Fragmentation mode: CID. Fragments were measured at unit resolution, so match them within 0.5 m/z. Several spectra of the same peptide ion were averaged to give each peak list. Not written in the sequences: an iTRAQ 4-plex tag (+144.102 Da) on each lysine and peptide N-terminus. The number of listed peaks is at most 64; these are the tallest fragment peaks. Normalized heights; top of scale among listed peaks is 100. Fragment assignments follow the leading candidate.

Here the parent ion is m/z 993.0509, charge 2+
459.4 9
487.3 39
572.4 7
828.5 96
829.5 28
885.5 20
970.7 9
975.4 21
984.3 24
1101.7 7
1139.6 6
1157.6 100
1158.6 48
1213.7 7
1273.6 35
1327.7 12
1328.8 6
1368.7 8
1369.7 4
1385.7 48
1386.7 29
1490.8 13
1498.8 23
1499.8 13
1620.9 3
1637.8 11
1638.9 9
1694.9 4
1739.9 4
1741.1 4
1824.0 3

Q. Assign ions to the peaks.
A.
m/z 1157.6: y9
m/z 1385.7: y11
m/z 1498.8: y12
m/z 1739.9: y15
m/z 487.3: b4
m/z 828.5: b7
m/z 1213.7: b11
m/z 1327.7: b12
m/z 1490.8: b13
m/z 1637.8: b14
m/z 1694.9: b15
m/z 1139.6: y9-H2O
m/z 1368.7: y11-NH3
m/z 1620.9: b14-NH3
m/z 459.4: a4
m/z 572.4: a5
m/z 885.5: y6 or b8
m/z 984.3: precursor-H2O++
m/z 829.5: b7 M+1
m/z 1158.6: y9 M+1
m/z 1328.8: b12 M+1
m/z 1369.7: y11-NH3 M+1
m/z 1386.7: y11 M+1
m/z 1499.8: y12 M+1
m/z 1638.9: b14 M+1
m/z 1741.1: y15 M+1

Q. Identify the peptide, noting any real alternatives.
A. TGALLLDGNTLNYFGK (99%)

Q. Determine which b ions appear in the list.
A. b4, b7, b11, b12, b13, b14 and b15.

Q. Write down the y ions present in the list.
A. y9, y11, y12 and y15.

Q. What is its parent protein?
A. Chlorophyll a-b binding protein CP26, chloroplastic (LHCB5, Q9XF89), residues 150 to 165.

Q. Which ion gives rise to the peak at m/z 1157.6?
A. m/z 1157.6: y9, the last 9 residues (GNTLNYFGK), charge 1+.